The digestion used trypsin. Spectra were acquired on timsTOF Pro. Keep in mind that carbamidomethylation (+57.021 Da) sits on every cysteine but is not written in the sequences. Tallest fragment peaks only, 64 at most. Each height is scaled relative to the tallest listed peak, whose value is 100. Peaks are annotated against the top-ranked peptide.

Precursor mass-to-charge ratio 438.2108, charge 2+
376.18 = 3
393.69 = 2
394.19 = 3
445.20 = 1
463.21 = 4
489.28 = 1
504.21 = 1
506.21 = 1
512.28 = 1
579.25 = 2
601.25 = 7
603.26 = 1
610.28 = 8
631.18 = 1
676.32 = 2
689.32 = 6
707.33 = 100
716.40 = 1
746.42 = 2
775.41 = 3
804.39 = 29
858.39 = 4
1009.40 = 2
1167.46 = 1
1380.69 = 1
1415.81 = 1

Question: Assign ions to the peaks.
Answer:
376.18 → y4
393.69 → y8-H2O 2+
394.19 → y8-NH3 2+
445.20 → y5-H2O
463.21 → y5
504.21 → int PFSGD
610.28 → y6
689.32 → y7-H2O
707.33 → y7
804.39 → y8

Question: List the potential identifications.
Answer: APPFSGDGK, probability 0.99

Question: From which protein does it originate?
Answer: RRM domain-containing protein (PDIGIT_LOCUS14108, A0A9W4UUE4), residues 219 to 227.

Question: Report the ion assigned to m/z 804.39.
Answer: The annotation at m/z 804.39 is y8, which stands for the last 8 residues (PPFSGDGK), charge 1+.